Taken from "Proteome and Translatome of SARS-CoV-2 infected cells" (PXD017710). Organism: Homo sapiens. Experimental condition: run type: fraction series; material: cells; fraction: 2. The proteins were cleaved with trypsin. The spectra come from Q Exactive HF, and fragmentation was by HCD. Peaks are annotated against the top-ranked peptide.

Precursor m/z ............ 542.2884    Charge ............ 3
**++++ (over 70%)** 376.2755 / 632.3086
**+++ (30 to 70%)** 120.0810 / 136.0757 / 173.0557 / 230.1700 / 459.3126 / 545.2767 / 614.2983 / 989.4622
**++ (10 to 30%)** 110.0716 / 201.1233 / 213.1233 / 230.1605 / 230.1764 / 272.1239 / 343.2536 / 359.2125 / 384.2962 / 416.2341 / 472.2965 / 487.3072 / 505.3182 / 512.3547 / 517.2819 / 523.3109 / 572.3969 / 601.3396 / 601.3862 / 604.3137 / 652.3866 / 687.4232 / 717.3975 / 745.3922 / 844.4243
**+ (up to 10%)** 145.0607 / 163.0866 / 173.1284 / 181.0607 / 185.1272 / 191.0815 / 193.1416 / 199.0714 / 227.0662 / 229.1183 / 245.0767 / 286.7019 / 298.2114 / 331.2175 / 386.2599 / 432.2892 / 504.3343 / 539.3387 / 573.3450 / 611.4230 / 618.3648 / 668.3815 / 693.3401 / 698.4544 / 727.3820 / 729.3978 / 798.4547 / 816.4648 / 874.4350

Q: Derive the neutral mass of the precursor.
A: 1623.843 Da, which is the difference m/z − 1.00728 multiplied by 3.

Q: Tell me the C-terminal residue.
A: K = lysine.

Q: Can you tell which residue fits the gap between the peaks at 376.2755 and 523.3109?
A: With a residue mass of 147.0354, methionine (M) with oxidation matches the gap of 147.0354.

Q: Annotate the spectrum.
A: [(376.2755, "y1"), (523.3109, "y2"), (359.2125, "b1"), (416.2341, "b2"), (545.2767, "b3"), (632.3086, "b4"), (745.3922, "b5"), (874.4350, "b6"), (989.4622, "b7"), (459.3126, "y2-CH4SO"), (572.3969, "y3-CH4SO"), (687.4232, "y4-CH4SO"), (816.4648, "y5-CH4SO"), (614.2983, "b4-H2O"), (727.3820, "b5-H2O"), (331.2175, "a1"), (517.2819, "a3"), (604.3137, "a4"), (717.3975, "a5"), (230.1700, "tag ion")]

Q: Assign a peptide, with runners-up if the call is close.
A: {"(+229.16)-EGESLEDLM(+15.99)K(+229.16)": 0.99}

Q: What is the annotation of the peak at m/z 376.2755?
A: The ion observed at m/z 376.2755 is y1. It represents the last residue (K), charge 1+.

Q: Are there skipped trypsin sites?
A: Missed cleavages: none.

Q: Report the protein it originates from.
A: Plastin-2 (LCP1, P13796), residues 254 to 263.